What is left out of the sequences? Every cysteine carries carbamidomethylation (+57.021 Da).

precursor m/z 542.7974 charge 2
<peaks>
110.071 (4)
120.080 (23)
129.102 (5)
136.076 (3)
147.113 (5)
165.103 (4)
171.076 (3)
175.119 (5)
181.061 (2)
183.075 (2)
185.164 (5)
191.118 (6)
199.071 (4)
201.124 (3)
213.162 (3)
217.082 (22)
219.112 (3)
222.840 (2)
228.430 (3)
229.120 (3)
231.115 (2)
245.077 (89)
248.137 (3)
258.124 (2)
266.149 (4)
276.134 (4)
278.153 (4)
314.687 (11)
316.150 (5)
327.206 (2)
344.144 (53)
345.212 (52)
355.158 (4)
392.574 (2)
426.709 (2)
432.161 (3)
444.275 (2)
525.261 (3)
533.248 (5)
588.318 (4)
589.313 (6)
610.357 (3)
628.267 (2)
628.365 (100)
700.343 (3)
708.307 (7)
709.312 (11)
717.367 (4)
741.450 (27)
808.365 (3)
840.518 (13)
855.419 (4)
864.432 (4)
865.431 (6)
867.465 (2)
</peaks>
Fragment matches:
mz,ion
129.102,y1-H2O
147.113,y1
201.124,internal-EV-CO
217.082,a2
229.120,internal-EV
245.077,b2
314.687,y6++
316.150,a3
327.206,y3-H2O
344.144,b3
345.212,y3
610.357,y6-H2O
628.365,y6
741.450,y7
840.518,y8
Call: DEVIPSVPTK
ID confidence: 0.99
Modified residues: none
Formula: C48H81N11O17
Calculated mass: 1083.5812 Da
Share of listed intensity explained: 70%
Organism: Rattus norvegicus
Neutral mass: 1083.580 Da
Order not fixed by the main ion series: D1-E2, P5-V7, P8-T9

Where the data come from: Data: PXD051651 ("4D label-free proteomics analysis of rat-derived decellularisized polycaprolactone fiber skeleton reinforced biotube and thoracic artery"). Sampled organism(s): Rattus norvegicus. Sample conditions: material: decellularized polycaprolactone fiber reinforced biotube. The digesting enzyme was trypsin. The instrument in this experiment was Orbitrap Fusion; ions were fragmented by HCD.